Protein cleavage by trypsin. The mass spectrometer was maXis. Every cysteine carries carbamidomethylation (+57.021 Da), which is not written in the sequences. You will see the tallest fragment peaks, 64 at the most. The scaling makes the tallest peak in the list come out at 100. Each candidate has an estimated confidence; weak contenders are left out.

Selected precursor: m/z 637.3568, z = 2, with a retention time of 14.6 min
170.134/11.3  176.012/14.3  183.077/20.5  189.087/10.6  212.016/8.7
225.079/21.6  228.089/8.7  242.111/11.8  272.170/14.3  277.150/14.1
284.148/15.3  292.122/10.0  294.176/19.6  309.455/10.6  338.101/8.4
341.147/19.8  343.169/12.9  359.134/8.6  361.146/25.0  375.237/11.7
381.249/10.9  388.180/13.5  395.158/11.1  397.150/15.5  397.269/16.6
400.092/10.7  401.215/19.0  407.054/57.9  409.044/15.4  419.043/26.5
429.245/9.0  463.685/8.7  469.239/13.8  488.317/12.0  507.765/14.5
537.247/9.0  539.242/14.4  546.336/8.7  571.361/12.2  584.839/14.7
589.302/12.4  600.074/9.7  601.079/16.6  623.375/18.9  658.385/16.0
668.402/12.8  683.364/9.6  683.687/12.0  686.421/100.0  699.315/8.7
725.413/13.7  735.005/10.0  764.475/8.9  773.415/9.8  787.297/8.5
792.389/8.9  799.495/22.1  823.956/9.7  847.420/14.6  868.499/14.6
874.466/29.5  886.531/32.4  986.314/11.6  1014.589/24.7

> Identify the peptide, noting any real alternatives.
STAQSLPTLLSR, 0.99

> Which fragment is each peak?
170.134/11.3 [?]  176.012/14.3 [?]  183.077/20.5 [?]  189.087/10.6 [b2]  212.016/8.7 [?]
225.079/21.6 [?]  228.089/8.7 [?]  242.111/11.8 [b3-H2O]  272.170/14.3 [?]  277.150/14.1 [?]
284.148/15.3 [?]  292.122/10.0 [?]  294.176/19.6 [?]  309.455/10.6 [?]  338.101/8.4 [?]
341.147/19.8 [?]  343.169/12.9 [?]  359.134/8.6 [?]  361.146/25.0 [?]  375.237/11.7 [y3]
381.249/10.9 [?]  388.180/13.5 [b4]  395.158/11.1 [?]  397.150/15.5 [?]  397.269/16.6 [?]
400.092/10.7 [?]  401.215/19.0 [?]  407.054/57.9 [?]  409.044/15.4 [?]  419.043/26.5 [?]
429.245/9.0 [?]  463.685/8.7 [?]  469.239/13.8 [?]  488.317/12.0 [y4]  507.765/14.5 [?]
537.247/9.0 [?]  539.242/14.4 [?]  546.336/8.7 [?]  571.361/12.2 [y5-H2O]  584.839/14.7 [y11-H2O^2+]
589.302/12.4 [?]  600.074/9.7 [?]  601.079/16.6 [?]  623.375/18.9 [?]  658.385/16.0 [?]
668.402/12.8 [y6-H2O]  683.364/9.6 [?]  683.687/12.0 [?]  686.421/100.0 [y6]  699.315/8.7 [?]
725.413/13.7 [?]  735.005/10.0 [?]  764.475/8.9 [?]  773.415/9.8 [?]  787.297/8.5 [?]
792.389/8.9 [?]  799.495/22.1 [y7]  823.956/9.7 [?]  847.420/14.6 [?]  868.499/14.6 [?]
874.466/29.5 [?]  886.531/32.4 [y8]  986.314/11.6 [?]  1014.589/24.7 [y9]

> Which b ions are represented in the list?
b2 and b4.

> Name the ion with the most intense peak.
Ion: y6. m/z: 686.421. Corresponds to the last 6 residues (PTLLSR), charge 1+.

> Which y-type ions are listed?
y3, y4, y6, y7, y8 and y9.

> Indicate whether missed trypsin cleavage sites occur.
There are none.